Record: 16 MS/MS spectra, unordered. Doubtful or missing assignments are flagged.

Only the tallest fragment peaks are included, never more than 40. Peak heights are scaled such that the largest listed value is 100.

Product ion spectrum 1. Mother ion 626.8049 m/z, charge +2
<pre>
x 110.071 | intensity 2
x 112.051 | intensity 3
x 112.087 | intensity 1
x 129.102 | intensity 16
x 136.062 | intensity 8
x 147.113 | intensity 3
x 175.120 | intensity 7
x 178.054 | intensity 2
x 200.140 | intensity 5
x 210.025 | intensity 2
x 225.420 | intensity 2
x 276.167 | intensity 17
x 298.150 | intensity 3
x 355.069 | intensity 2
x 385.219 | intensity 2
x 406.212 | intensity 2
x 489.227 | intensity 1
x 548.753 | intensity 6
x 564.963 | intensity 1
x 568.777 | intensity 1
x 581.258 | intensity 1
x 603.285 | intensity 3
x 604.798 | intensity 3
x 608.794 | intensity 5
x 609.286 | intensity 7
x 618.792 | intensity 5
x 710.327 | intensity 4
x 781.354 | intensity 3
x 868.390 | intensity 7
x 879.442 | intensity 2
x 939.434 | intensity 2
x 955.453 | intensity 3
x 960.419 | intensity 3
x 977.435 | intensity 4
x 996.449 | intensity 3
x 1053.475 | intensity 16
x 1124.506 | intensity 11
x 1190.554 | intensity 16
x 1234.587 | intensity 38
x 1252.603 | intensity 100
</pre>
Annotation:
m/z 112.087: imm. R-NH3
m/z 175.120: y1
m/z 200.140: b2
m/z 385.219: b5
m/z 406.212: y4
m/z 710.327: y7
m/z 781.354: y8
m/z 868.390: y9
m/z 939.434: y10
m/z 996.449: y11
m/z 1053.475: y12
m/z 1124.506: y13
m/z 1252.603: prec
Peptide: KAGGASAGGW(kyn)GSSR (probable, 85%)
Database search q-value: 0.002
Protein's organism: Saccharomyces cerevisiae
Order taken from the database: G8-W10, G11-S13

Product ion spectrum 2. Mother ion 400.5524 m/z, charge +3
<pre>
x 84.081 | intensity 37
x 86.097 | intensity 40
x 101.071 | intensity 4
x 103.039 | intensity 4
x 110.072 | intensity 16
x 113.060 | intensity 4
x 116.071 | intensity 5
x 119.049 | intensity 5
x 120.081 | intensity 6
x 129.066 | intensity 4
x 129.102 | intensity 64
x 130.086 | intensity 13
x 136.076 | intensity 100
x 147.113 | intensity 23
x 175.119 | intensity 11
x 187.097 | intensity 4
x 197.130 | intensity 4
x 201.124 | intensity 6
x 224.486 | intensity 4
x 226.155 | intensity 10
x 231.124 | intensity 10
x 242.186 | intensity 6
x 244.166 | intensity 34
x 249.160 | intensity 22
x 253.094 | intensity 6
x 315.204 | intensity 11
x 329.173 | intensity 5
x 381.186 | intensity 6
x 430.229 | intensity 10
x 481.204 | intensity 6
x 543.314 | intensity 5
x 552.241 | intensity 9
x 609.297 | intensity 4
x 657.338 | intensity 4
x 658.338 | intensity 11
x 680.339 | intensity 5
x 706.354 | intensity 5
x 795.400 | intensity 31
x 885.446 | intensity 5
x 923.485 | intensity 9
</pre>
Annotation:
m/z 84.081: imm. K-NH3
m/z 86.097: imm. L/I
m/z 110.072: imm. H
m/z 129.102: y1-H2O
m/z 130.086: y1-NH3
m/z 136.076: imm. Y
m/z 147.113: y1
m/z 226.155: y2-H2O
m/z 242.186: int. LK
m/z 244.166: y2
m/z 249.160: a2
m/z 253.094: int. HD
m/z 315.204: y3
m/z 329.173: b5^2+
m/z 381.186: int. KHD
m/z 430.229: y4
m/z 481.204: int. HDID
m/z 543.314: y5
m/z 657.338: b5
m/z 658.338: y6
m/z 795.400: y7
m/z 885.446: b7
m/z 923.485: y8
Peptide: YLKHDIDAPK (confident, 99%)
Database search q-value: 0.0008
Protein's organism: Saccharomyces cerevisiae
Termini: one end was not made by the enzyme
Order taken from the database: Y1-L2

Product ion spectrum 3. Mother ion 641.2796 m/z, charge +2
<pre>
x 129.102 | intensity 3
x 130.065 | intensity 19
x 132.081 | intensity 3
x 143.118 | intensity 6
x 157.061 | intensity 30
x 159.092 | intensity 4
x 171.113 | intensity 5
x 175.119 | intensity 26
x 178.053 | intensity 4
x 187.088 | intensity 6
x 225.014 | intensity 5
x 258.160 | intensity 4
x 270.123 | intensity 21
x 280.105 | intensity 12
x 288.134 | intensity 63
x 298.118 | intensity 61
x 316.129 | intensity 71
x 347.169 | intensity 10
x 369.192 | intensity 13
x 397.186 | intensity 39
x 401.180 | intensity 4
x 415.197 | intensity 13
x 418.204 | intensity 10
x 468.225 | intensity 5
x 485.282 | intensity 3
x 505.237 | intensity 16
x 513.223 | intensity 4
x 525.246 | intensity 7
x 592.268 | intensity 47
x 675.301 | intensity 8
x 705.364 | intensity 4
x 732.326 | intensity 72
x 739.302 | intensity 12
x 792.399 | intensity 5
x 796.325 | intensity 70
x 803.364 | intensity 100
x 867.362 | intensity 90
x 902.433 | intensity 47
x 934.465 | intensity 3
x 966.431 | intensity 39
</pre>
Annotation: no assignments
Peptide: no reliable match

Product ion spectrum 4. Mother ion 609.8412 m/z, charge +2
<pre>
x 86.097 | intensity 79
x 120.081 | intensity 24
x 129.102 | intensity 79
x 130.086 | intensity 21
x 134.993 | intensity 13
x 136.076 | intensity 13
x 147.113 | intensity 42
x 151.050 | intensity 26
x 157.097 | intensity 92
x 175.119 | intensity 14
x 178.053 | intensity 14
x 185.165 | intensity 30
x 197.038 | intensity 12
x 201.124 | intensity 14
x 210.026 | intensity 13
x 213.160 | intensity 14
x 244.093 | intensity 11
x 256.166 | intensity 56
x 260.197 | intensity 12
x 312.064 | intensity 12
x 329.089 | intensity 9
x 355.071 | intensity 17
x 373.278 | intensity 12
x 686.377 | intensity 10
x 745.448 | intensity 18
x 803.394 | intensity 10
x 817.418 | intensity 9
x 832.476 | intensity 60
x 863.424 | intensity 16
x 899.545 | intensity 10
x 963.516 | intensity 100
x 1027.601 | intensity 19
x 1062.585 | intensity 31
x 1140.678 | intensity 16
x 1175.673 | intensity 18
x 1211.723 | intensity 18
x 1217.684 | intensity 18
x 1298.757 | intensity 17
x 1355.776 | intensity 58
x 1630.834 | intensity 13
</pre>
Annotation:
m/z 86.097: imm. L/I
m/z 129.102: a1
m/z 130.086: y1-NH3
m/z 147.113: y1
m/z 157.097: b1
m/z 256.166: b2
m/z 260.197: y2
m/z 373.278: y3
m/z 745.448: y6
m/z 832.476: y7
m/z 963.516: y8
m/z 1062.585: y9
Peptide: (carb)-LVMSKEDLLK (probable, 90%)
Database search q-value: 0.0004
Protein's organism: Saccharomyces cerevisiae
Order taken from the database: K5-D7

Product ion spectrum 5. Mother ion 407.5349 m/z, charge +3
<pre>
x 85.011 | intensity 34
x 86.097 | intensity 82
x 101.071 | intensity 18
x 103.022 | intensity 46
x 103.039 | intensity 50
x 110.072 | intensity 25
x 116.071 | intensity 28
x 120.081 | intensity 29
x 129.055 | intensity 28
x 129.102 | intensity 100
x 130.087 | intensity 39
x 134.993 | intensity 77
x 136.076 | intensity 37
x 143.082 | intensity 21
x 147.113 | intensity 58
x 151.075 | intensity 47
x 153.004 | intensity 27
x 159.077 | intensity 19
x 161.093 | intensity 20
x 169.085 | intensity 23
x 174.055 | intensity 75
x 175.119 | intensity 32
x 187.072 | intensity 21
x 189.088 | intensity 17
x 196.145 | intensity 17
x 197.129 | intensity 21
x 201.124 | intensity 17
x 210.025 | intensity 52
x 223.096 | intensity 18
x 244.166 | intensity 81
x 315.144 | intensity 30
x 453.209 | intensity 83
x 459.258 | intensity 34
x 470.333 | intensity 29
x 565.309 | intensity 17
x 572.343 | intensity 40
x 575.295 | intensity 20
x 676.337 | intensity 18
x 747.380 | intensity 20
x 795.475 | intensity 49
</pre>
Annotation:
m/z 110.072: imm. H
m/z 120.081: imm. F
m/z 129.102: y1-H2O
m/z 130.087: y1-NH3
m/z 147.113: y1
m/z 161.093: a2
m/z 189.088: b2
m/z 575.295: y5
m/z 676.337: y6
m/z 747.380: y7
Peptide: STGEVATFGHSK (probable, 90%)
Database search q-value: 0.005
Protein's organism: Saccharomyces cerevisiae
Termini: one end was not made by the enzyme
Order taken from the database: S1-T2, G3-V5, F8-S11

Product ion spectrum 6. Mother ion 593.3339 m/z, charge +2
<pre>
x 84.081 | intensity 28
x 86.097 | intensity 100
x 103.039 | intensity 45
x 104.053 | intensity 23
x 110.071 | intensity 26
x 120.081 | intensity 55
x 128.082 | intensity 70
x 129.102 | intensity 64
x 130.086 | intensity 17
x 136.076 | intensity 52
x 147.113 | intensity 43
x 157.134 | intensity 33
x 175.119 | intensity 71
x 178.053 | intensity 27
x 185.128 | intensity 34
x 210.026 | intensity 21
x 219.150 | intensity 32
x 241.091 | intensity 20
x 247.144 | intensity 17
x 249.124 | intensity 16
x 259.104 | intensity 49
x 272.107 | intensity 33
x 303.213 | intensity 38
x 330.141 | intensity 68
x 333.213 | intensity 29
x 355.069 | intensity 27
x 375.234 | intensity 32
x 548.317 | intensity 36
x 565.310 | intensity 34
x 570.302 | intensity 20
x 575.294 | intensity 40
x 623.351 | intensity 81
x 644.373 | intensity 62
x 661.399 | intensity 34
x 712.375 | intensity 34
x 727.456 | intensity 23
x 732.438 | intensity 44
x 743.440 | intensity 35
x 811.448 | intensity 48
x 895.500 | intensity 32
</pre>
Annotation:
m/z 84.081: imm. K-NH3
m/z 86.097: imm. L/I
m/z 129.102: y1-H2O
m/z 130.086: y1-NH3
m/z 147.113: y1
m/z 241.091: b3-H2O
m/z 259.104: b3
m/z 330.141: b4
m/z 644.373: y6
m/z 743.440: y7
Peptide: (carb)-GSAAIVPSQGKK (unlikely, 30%)

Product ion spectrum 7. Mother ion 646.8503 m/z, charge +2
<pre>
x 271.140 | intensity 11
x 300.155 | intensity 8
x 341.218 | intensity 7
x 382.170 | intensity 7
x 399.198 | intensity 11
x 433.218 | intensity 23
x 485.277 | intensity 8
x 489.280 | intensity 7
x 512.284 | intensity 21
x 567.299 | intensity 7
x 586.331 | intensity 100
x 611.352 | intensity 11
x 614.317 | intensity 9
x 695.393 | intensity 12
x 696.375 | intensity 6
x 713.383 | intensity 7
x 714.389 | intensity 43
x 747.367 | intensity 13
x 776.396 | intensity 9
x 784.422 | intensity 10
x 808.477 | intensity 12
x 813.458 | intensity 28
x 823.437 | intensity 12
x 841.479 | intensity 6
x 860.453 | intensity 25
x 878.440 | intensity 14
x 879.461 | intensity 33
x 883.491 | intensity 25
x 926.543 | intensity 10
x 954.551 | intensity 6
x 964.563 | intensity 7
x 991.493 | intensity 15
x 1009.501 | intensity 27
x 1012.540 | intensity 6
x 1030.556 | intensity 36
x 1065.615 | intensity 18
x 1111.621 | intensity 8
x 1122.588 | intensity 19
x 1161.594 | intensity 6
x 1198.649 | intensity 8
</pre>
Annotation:
m/z 300.155: int. LGE
m/z 341.218: b4
m/z 784.422: b8
m/z 823.437: y7
m/z 883.491: b9
m/z 991.493: y9-H2O
m/z 1009.501: y9
m/z 1012.540: b10-H2O
m/z 1030.556: b10
m/z 1122.588: y10
m/z 1161.594: b11
Peptide: AVLGEGKEVFML (confident, 99%)
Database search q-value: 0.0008
Protein's organism: Saccharomyces cerevisiae
Termini: one end was not made by the enzyme
Order taken from the database: A1-V2, G6-E8

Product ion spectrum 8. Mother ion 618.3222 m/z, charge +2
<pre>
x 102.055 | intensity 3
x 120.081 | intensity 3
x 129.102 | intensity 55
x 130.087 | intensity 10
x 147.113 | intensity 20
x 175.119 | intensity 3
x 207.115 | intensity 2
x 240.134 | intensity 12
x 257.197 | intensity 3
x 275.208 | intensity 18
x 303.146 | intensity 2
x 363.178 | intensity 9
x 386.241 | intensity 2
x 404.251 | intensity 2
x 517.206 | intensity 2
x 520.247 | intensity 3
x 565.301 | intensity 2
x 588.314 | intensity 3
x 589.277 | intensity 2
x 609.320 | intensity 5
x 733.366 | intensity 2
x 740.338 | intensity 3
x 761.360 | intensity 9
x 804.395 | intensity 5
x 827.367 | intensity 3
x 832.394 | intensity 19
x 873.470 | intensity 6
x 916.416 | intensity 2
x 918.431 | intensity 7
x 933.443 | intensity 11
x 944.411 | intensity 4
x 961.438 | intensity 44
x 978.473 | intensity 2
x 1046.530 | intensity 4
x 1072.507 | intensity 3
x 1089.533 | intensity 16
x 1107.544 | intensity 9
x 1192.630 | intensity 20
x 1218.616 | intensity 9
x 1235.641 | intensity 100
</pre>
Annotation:
m/z 102.055: imm. E
m/z 129.102: y1-H2O
m/z 130.087: y1-NH3
m/z 147.113: y1
m/z 257.197: y2-H2O
m/z 275.208: y2
m/z 363.178: b2
m/z 386.241: y3-H2O
m/z 404.251: y3
m/z 589.277: b4
m/z 609.320: prec-H2O^2+
m/z 733.366: a6
m/z 761.360: b6
m/z 832.394: b7
m/z 873.470: y8
m/z 933.443: a8
m/z 944.411: b8-NH3
m/z 961.438: b8
m/z 1072.507: b9-NH3
m/z 1089.533: b9
m/z 1235.641: prec
Peptide: (carb)-YRPETAAEKK (likely, 75%)

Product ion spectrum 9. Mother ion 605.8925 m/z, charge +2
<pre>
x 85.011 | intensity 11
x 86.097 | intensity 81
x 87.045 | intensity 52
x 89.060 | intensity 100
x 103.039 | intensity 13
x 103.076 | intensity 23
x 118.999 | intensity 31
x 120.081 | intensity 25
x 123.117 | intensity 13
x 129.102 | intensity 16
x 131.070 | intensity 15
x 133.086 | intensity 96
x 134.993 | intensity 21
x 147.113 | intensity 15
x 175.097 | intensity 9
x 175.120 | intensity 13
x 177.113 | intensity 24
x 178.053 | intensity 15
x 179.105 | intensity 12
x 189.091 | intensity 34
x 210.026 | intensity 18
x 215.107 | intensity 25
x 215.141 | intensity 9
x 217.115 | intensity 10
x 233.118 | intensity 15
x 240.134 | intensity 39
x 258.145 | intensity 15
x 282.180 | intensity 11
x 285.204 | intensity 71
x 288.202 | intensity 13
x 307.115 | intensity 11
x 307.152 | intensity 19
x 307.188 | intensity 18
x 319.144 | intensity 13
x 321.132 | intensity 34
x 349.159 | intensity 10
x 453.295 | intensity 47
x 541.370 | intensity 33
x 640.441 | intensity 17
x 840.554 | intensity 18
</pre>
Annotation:
m/z 86.097: imm. L/I
m/z 129.102: y1-H2O
m/z 147.113: y1
m/z 240.134: b2-H2O
m/z 258.145: b2
m/z 282.180: int. PAL
m/z 541.370: y5
m/z 640.441: y6
m/z 840.554: y8
Peptide: (carb)-TILTVVPALIK (probable, 85%)
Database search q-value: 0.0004
Protein's organism: Saccharomyces cerevisiae
Order taken from the database: T1-I2, T4-V5, P7-I10

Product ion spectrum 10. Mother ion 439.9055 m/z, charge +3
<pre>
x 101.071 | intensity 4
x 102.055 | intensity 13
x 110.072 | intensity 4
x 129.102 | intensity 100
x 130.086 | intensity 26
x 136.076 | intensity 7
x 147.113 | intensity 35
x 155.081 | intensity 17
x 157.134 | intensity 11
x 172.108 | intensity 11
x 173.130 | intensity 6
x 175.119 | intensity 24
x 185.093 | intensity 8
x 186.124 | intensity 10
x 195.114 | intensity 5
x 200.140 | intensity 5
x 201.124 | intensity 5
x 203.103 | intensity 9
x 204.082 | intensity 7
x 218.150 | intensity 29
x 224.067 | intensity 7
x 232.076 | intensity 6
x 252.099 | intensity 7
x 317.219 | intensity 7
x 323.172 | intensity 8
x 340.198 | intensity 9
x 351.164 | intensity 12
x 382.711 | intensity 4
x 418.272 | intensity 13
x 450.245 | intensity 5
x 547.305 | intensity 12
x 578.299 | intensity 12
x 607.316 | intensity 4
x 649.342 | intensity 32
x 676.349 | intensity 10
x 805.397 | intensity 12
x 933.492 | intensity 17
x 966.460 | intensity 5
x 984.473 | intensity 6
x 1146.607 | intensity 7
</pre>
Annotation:
m/z 102.055: imm. E
m/z 129.102: y1-H2O
m/z 130.086: y1-NH3
m/z 147.113: y1
m/z 172.108: b1
m/z 200.140: y2-H2O
m/z 201.124: y2-NH3
m/z 218.150: y2
m/z 317.219: y3
m/z 418.272: y4
m/z 547.305: y5
m/z 676.349: y6
m/z 805.397: y7
m/z 933.492: y8
m/z 984.473: b8-NH3
m/z 1146.607: y10
Peptide: (carb)-KNVKEEETVAK (probable, 90%)
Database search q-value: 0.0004
Protein's organism: Saccharomyces cerevisiae
Order taken from the database: N2-V3

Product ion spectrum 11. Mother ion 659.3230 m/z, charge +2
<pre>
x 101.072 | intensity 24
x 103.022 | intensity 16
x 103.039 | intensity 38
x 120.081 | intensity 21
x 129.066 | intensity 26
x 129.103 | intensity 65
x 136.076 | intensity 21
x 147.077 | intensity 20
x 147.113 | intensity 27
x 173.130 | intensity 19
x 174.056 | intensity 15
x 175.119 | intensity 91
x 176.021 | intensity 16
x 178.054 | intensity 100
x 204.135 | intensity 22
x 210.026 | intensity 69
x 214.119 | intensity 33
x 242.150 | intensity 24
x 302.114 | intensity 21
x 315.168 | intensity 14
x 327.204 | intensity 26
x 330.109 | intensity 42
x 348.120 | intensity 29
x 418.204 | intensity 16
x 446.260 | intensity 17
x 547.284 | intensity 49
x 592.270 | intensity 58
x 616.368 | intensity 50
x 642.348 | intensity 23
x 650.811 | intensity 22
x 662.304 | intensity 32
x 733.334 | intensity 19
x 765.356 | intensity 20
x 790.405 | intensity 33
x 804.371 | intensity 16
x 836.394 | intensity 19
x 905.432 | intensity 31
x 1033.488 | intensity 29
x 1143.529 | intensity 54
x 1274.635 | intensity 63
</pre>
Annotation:
m/z 101.072: imm. Q
m/z 129.103: a1
m/z 175.119: y1
m/z 547.284: y5
m/z 650.811: prec-NH3^2+
m/z 662.304: y6
m/z 790.405: y7
m/z 905.432: y8
m/z 1033.488: y9
m/z 1143.529: b10
Peptide: (carb)-LQQDKDGLSDR (probable, 90%)
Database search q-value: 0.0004
Protein's organism: Saccharomyces cerevisiae
Order taken from the database: L1-Q2, G7-D10

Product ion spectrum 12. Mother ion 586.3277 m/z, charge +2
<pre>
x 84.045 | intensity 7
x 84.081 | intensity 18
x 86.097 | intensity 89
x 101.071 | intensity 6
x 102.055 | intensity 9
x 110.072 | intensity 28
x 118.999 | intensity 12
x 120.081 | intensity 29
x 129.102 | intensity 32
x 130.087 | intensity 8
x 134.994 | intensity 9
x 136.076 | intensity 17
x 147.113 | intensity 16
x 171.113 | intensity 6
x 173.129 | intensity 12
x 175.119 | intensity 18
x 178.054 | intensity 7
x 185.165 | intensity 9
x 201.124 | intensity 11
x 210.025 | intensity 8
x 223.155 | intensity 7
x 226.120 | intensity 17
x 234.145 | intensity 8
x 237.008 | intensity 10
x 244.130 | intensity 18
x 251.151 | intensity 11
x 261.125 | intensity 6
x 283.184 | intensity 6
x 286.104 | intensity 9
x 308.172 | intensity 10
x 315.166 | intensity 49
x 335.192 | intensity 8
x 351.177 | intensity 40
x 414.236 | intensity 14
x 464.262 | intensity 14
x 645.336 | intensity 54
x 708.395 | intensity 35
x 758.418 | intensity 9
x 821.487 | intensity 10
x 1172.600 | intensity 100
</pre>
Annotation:
m/z 84.081: imm. K-NH3
m/z 86.097: imm. L/I
m/z 110.072: imm. H
m/z 129.102: y1-H2O
m/z 130.087: y1-NH3
m/z 136.076: imm. Y
m/z 147.113: y1
m/z 234.145: y2
m/z 335.192: y3
m/z 351.177: b3
m/z 464.262: b4
m/z 708.395: y6
m/z 821.487: y7
Peptide: (carb)-GIHIPYLTSK (likely, 65%)

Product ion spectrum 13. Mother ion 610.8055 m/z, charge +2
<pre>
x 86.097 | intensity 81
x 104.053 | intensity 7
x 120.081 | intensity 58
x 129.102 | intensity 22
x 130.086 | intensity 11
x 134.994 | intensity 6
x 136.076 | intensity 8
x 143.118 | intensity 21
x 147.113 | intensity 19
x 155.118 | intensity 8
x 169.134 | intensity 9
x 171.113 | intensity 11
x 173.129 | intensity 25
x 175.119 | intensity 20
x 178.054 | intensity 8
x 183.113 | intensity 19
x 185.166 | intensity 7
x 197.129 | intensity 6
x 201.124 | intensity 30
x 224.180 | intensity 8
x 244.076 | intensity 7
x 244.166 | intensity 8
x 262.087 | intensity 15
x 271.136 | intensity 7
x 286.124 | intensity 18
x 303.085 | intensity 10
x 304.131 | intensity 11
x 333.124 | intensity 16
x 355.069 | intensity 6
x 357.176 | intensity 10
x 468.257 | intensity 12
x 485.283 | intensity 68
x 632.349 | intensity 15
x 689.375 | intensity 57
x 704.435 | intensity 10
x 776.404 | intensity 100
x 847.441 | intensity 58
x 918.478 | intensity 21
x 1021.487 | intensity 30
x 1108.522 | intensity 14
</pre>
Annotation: no assignments
Peptide: no confident match

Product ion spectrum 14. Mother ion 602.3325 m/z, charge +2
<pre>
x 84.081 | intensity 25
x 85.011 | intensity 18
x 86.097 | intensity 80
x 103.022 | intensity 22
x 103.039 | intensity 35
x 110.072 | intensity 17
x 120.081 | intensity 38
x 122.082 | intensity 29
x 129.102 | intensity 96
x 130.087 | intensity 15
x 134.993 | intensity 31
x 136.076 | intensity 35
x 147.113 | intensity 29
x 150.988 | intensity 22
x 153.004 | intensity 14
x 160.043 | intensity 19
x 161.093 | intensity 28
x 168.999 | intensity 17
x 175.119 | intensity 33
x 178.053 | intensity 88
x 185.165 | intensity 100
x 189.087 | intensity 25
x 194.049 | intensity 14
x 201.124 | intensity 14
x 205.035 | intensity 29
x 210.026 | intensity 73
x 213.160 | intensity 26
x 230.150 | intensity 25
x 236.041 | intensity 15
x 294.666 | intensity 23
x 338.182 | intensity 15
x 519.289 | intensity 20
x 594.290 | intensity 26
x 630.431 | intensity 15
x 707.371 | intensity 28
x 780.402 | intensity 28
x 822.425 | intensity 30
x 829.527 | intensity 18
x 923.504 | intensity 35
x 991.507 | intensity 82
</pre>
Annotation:
m/z 84.081: imm. K-NH3
m/z 86.097: imm. L/I
m/z 129.102: y1-H2O
m/z 130.087: y1-NH3
m/z 147.113: y1
m/z 185.165: a2
m/z 213.160: b2
m/z 991.507: y9
Peptide: VIGSSLENEKK (unlikely, 35%)

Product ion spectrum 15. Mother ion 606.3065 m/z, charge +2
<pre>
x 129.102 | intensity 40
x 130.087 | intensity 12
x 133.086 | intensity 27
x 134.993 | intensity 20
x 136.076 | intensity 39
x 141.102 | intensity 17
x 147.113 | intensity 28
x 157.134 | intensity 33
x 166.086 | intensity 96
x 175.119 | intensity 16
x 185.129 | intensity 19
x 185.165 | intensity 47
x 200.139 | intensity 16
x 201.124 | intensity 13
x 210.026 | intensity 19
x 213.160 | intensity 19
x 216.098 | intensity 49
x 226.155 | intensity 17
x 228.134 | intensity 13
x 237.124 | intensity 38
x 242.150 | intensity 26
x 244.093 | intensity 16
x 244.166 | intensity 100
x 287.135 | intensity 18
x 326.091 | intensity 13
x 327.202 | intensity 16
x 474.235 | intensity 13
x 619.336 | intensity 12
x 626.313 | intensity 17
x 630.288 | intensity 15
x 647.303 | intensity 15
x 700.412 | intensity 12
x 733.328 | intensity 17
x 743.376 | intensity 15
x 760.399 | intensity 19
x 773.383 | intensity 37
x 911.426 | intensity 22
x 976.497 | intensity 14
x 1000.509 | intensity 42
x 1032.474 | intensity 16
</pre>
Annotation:
m/z 136.076: imm. Y
m/z 166.086: y1
m/z 237.124: y2
m/z 242.150: b3
m/z 287.135: int. SQA
m/z 630.288: b6-NH3
m/z 743.376: b7-NH3
m/z 760.399: b7
Peptide: AGLYNQISQAF (confident, 99%)
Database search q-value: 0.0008
Protein's organism: Saccharomyces cerevisiae
Termini: one end was not made by the enzyme
Order taken from the database: A1-L3, Y4-I7, S8-Q9

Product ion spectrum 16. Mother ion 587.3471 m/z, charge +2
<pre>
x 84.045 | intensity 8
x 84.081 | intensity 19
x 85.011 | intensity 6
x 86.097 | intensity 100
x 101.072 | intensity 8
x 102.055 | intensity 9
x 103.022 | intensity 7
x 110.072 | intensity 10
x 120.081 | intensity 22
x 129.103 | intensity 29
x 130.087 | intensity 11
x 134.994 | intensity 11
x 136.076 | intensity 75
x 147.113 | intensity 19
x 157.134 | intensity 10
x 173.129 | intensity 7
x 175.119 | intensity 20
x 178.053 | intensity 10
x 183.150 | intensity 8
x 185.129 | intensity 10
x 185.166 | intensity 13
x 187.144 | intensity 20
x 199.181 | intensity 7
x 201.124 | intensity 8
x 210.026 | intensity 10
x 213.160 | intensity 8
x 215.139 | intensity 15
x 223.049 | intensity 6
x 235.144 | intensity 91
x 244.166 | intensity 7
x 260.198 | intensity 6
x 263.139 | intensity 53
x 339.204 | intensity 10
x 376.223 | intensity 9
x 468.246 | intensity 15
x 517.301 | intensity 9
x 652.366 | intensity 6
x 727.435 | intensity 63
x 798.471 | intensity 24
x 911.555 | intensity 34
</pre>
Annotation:
m/z 84.045: imm. E-H2O
m/z 84.081: imm. K-NH3
m/z 86.097: imm. L/I
m/z 101.072: imm. Q
m/z 102.055: imm. E
m/z 129.103: y1-H2O
m/z 130.087: y1-NH3
m/z 136.076: imm. Y
m/z 147.113: y1
m/z 157.134: int. IA-CO
m/z 185.129: int. IA
m/z 185.166: int. VI-CO
m/z 213.160: int. VI
m/z 235.144: a2
m/z 260.198: y2
m/z 263.139: b2
m/z 339.204: int. PIQ
m/z 376.223: b3
m/z 468.246: int. PIQE
m/z 517.301: y4
m/z 727.435: y6
m/z 798.471: y7
m/z 911.555: y8
Peptide: YVIAPIQELK (confident, 99%)
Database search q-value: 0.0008
Protein's organism: Saccharomyces cerevisiae
Termini: one end was not made by the enzyme
Order taken from the database: Y1-V2, P5-I6, Q7-E8

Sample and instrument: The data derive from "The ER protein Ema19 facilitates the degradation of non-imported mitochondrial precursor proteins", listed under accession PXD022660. Species in the dataset: Chlamydomonas reinhardtii and Saccharomyces cerevisiae. Digested with trypsin. The spectra were recorded on Q Exactive HF. The software merged each recognised isotope cluster into one peak at charge 1.